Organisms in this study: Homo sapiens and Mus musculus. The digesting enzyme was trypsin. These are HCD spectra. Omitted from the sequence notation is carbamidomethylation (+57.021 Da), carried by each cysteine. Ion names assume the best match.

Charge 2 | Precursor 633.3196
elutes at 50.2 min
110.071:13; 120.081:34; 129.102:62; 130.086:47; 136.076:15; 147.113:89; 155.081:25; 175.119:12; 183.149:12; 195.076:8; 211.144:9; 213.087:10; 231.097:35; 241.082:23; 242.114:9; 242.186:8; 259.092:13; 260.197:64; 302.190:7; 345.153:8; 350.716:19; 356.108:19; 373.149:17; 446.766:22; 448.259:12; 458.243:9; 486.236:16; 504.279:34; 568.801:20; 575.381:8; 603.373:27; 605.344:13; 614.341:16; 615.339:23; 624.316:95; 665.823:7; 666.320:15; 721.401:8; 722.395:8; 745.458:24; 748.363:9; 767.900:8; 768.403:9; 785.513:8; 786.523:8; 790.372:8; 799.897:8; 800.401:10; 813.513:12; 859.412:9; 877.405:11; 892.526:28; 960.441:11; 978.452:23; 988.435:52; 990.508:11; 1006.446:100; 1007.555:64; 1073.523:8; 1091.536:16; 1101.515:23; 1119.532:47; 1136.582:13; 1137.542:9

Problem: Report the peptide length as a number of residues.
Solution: The peptide has 10 residues.

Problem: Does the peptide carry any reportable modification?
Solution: No modifications to list.

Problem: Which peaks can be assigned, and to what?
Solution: 147.113 [y1 +K] | 260.197 [y2 +L] | 745.458 [y6] | 892.526 [y7 +F] | 446.766 [y7(2+)] | 1007.555 [y8 +D] | 504.279 [y8(2+)] | 568.801 [y9(2+) +E] | 259.092 [b2 +EE] | 790.372 [b6] | 877.405 [b7 +S] | 1006.446 [b8 +E] | 1119.532 [b9 +L] | 129.102 [y1-18] | 130.086 [y1-17] | 242.186 [y2-18] | 241.082 [b2-18] | 356.108 [b3-18] | 988.435 [b8-18] | 1101.515 [b9-18] | 231.097 [a2] | 978.452 [a8] | 1091.536 [a9] | 624.316 [precursor-18(2+)] | 120.081 [imm. F]

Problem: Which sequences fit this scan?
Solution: EEDFIRSELK
ID confidence: 99%